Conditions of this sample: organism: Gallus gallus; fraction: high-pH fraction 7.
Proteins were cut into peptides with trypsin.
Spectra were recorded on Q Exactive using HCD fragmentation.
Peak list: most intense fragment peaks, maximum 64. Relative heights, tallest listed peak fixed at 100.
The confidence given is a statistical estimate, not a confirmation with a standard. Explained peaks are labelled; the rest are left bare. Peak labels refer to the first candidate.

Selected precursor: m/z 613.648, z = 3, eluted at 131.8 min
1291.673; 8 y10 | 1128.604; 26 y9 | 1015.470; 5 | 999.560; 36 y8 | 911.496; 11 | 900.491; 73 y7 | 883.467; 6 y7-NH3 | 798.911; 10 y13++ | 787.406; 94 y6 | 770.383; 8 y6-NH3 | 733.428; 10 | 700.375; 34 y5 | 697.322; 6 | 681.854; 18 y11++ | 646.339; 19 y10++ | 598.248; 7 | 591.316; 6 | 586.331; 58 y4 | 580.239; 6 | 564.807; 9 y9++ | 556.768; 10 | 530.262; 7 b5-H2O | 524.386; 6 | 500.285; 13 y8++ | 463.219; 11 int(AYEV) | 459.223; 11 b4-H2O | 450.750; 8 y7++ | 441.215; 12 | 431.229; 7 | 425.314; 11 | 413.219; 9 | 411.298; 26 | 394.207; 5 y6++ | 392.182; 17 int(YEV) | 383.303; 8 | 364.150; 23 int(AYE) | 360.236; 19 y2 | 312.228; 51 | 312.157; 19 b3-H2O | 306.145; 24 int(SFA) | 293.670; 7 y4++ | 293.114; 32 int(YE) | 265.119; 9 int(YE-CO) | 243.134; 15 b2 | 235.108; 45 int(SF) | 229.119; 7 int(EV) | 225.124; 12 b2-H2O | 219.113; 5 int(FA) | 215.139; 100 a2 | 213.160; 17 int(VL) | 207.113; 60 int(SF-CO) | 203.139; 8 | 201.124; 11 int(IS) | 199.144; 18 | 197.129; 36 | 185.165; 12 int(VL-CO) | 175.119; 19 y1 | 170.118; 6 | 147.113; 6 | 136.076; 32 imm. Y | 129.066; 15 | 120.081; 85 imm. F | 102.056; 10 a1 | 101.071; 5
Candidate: EISFAYEVLSNPEK(+57.02)R - good, 90%
Modifications: carbamidomethylation on K14 | Formula: C82H127N21O27 | Share of listed intensity explained: 78% | Backbone bonds with an ion: 11 of 14 | Order not shown by the fragments: E1-I2, S3-F4, P12-E13